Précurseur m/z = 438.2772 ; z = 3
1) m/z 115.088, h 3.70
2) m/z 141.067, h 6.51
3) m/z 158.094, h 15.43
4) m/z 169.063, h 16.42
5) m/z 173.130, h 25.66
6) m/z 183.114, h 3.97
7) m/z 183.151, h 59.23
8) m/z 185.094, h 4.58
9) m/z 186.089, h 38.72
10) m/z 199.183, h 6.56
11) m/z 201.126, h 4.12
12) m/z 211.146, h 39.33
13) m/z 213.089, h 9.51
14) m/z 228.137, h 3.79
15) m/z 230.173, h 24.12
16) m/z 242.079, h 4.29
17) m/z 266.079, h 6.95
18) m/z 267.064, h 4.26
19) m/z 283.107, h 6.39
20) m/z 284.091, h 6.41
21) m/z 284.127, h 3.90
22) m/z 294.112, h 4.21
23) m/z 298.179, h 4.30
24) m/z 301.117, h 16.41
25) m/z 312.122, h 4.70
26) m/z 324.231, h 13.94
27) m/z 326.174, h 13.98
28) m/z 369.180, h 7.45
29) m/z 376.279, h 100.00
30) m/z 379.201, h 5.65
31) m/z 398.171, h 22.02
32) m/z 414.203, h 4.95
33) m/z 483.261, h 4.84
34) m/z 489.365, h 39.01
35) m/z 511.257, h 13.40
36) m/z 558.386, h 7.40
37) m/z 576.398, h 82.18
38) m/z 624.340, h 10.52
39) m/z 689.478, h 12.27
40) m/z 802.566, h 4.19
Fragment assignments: {"y1": 376.279, "y2": 489.365, "y3": 576.398, "y4": 689.478, "y5": 802.566, "b2": 186.089, "b3": 301.117, "b4": 398.171, "b5": 511.257, "b6": 624.340, "y3-18": 558.386, "b2-17": 169.063, "b3-18": 283.107, "b3-17": 284.091, "a2": 158.094, "a5": 483.261, "IS-28 internal": 173.130, "IS-18 internal": 183.114, "PI-28 internal": 183.151, "DP-28 internal": 185.094, "IS internal": 201.126, "PI internal": 211.146, "DP internal": 213.089, "ADP internal": 284.127, "PIL internal": 324.231, "DPI internal": 326.174, "intact tag": 230.173}
What it could be:
1) NADPILISLK(tmt): 99%
Modifications: a TMT 6/10/11-plex tag on K10
Elemental formula: C57[13C]4H106N13[15N]O17
Calculated mass: 1311.7965 Da
Matched intensity: 90%
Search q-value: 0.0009
Source protein: Coronin-1C (Coro1c, Q9WUM4)
Protein positions: 382-391
Precursor neutral mass: 1311.810 Da

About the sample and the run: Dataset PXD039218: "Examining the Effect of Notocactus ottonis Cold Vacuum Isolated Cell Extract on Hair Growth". Sample conditions: organism: Mus musculus; material: skin; treatment: vehicle (propylene glycol, ethanol, water); time: 1 week; fraction: 4. The peptides result from digestion with trypsin. Fragment spectra were generated by HCD and measured on Q Exactive.